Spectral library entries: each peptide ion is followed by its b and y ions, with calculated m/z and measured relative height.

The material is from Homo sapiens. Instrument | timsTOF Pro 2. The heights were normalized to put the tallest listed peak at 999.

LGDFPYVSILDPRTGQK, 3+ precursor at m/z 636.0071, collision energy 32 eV
m/z 686.394 intensiteit 999 [y6]
m/z 343.701 intensiteit 382 [y6^2]
m/z 286.140 intensiteit 338 [b3]
m/z 737.407 intensiteit 335 [y13^2]
m/z 914.505 intensiteit 335 [y8]
m/z 457.756 intensiteit 268 [y8^2]
m/z 557.814 intensiteit 265 [y10^2]
m/z 401.214 intensiteit 235 [y7^2]
m/z 737.390 intensiteit 235 [b13^2]
m/z 607.349 intensiteit 221 [y11^2]
m/z 688.880 intensiteit 216 [y12^2]
m/z 896.965 intensiteit 210 [y16^2]
m/z 1114.621 intensiteit 191 [y10]
m/z 514.298 intensiteit 184 [y9^2]
m/z 810.941 intensiteit 172 [y14^2]
m/z 693.324 intensiteit 170 [b6]
m/z 992.509 intensiteit 165 [b9]
m/z 801.421 intensiteit 163 [y7]
m/z 868.454 intensiteit 152 [y15^2]
m/z 1213.690 intensiteit 147 [y11]
m/z 332.193 intensiteit 145 [y3]
m/z 792.393 intensiteit 142 [b7]
m/z 589.342 intensiteit 138 [y5]
m/z 879.425 intensiteit 107 [b8]
m/z 1027.589 intensiteit 96 [y9]
m/z 433.241 intensiteit 95 [y4]
m/z 1220.620 intensiteit 88 [b11]
m/z 1376.753 intensiteit 75 [y12]
m/z 1473.806 intensiteit 35 [y13]

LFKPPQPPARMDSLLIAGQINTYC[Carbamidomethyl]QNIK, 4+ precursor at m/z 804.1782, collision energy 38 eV
m/z 846.469 intensiteit 999 [b15^2]
m/z 413.200 intensiteit 980 [y6^2]
m/z 789.927 intensiteit 771 [b14^2]
m/z 733.385 intensiteit 752 [b13^2]
m/z 1031.069 intensiteit 683 [b19^2]
m/z 261.160 intensiteit 677 [b2]
m/z 1087.611 intensiteit 639 [b20^2]
m/z 577.287 intensiteit 525 [y9^2]
m/z 967.040 intensiteit 506 [b18^2]
m/z 1041.522 intensiteit 500 [y18^2]
m/z 1281.626 intensiteit 468 [y10]
m/z 903.011 intensiteit 461 [b16^2]
m/z 583.360 intensiteit 430 [b5]
m/z 1578.846 intensiteit 430 [b14]
m/z 662.329 intensiteit 405 [y5]
m/z 711.419 intensiteit 405 [b6]
m/z 926.440 intensiteit 405 [y7]
m/z 1040.483 intensiteit 392 [y8]
m/z 938.529 intensiteit 379 [b17^2]
m/z 1378.730 intensiteit 367 [b12]
m/z 825.392 intensiteit 360 [y6]
m/z 374.240 intensiteit 354 [y3]
m/z 976.561 intensiteit 354 [b9]
m/z 641.316 intensiteit 316 [y10^2]
m/z 1153.567 intensiteit 310 [y9]
m/z 1338.647 intensiteit 285 [y11]
m/z 1409.684 intensiteit 177 [y12]
m/z 1132.663 intensiteit 152 [b10]
m/z 1356.704 intensiteit 63 [b24^2]

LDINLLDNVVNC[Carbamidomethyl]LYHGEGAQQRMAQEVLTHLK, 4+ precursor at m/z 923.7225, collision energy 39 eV
m/z 569.329 intensiteit 999 [b5]
m/z 919.981 intensiteit 876 [y16^2]
m/z 456.245 intensiteit 808 [b4]
m/z 229.118 intensiteit 728 [b2]
m/z 498.303 intensiteit 567 [y4]
m/z 855.459 intensiteit 555 [y15^2]
m/z 1010.552 intensiteit 555 [b9]
m/z 911.483 intensiteit 500 [b8]
m/z 1327.644 intensiteit 401 [b23^2]
m/z 1098.553 intensiteit 364 [y19^2]
m/z 342.202 intensiteit 222 [b3]
m/z 682.413 intensiteit 185 [b6]
m/z 797.440 intensiteit 166 [b7]

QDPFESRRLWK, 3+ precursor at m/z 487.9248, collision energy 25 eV
m/z 561.314 intensiteit 999 [y8^2]
m/z 609.841 intensiteit 609 [y9^2]
m/z 423.259 intensiteit 531 [y6^2]
m/z 487.780 intensiteit 531 [y7^2]
m/z 244.093 intensiteit 472 [b2]
m/z 667.354 intensiteit 351 [y10^2]